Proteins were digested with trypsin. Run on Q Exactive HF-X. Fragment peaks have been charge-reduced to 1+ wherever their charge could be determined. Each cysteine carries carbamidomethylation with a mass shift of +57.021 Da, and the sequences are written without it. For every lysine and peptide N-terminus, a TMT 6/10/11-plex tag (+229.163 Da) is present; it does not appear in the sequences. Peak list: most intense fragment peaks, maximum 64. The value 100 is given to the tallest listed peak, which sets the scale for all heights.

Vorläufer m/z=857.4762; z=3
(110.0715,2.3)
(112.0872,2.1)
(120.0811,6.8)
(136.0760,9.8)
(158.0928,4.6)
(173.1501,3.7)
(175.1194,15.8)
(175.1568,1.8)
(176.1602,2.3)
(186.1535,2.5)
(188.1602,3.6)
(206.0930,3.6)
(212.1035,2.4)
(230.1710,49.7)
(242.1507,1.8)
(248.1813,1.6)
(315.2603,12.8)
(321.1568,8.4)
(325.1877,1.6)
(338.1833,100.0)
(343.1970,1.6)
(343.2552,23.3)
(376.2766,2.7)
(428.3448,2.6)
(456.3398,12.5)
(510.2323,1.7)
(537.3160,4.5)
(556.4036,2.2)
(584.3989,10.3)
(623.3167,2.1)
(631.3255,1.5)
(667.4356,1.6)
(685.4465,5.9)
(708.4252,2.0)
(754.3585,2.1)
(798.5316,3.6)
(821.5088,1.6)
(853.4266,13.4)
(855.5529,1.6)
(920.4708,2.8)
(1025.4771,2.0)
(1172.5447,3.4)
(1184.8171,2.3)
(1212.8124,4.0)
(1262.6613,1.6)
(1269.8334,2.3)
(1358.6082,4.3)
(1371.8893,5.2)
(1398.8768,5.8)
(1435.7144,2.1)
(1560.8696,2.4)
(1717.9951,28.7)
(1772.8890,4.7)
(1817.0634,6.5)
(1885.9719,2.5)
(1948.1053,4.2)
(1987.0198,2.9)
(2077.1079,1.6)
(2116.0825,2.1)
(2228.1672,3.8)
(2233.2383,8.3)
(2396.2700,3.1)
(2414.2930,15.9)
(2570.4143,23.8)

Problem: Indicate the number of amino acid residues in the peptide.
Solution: 19 residues long.

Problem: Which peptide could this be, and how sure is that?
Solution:
- LLQTIGKGEFGDVMLGDYR (99%)

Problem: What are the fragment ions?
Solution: 175.1194 = y1, 338.1833 = y2, 510.2323 = y4, 623.3167 = y5, 754.3585 = y6, 853.4266 = y7, 1025.4771 = y9, 1172.5447 = y10, 1358.6082 = y12, 1772.8890 = y14, 1885.9719 = y15, 1987.0198 = y16, 2228.1672 = y18, 343.2552 = b1, 456.3398 = b2, 584.3989 = b3, 685.4465 = b4, 798.5316 = b5, 855.5529 = b6, 1212.8124 = b7, 1269.8334 = b8, 1398.8768 = b9, 1717.9951 = b12, 1817.0634 = b13, 1948.1053 = b14, 2233.2383 = b17, 158.0928 = y1-NH3, 321.1568 = y2-NH3, 667.4356 = b4-H2O, 315.2603 = a1, 428.3448 = a2, 556.4036 = a3, 1184.8171 = a7, 2570.4143 = precursor, 242.1507 = int(LQ), 325.1877 = int(LQT-H2O), 343.1970 = int(LQT), 112.0872 = imm. R-NH3, 120.0811 = imm. F, 136.0760 = imm. Y, 230.1710 = intact tag

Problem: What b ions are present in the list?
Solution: b1, b2, b3, b4, b5, b6, b7, b8, b9, b12, b13, b14 and b17.

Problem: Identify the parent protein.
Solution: Tyrosine-protein kinase CSK (CSK, P41240), residues 197 to 215.